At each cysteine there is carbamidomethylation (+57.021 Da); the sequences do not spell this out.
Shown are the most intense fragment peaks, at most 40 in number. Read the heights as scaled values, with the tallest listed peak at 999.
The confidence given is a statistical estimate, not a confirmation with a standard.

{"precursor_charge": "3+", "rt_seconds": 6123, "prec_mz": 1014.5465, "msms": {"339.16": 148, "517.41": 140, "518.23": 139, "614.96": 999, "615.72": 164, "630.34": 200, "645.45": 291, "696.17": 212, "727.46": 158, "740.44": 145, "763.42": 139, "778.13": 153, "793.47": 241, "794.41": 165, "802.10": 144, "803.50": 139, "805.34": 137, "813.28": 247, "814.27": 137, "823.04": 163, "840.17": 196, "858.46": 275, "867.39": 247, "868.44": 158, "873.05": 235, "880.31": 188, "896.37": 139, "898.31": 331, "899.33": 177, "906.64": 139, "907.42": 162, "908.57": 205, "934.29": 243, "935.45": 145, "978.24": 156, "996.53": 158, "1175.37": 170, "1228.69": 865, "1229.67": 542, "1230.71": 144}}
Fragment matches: nothing assigned
Match: no peptide assigned
Neutral mass: 3040.618 Da

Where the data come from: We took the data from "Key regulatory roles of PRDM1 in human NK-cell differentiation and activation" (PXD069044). Organism(s): Homo sapiens. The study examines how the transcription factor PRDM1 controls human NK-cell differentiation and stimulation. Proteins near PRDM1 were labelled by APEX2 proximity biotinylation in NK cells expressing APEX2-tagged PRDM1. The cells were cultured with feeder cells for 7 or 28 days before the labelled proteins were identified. Sample details: material: primary NK cells; treatment: feeder cell co-culture; time: 7 days. Proteolytic enzyme: trypsin. Fragmentation was carried out by HCD, with Orbitrap Fusion Lumos as the instrument. The fragment scans are low resolution (about ±0.5 m/z).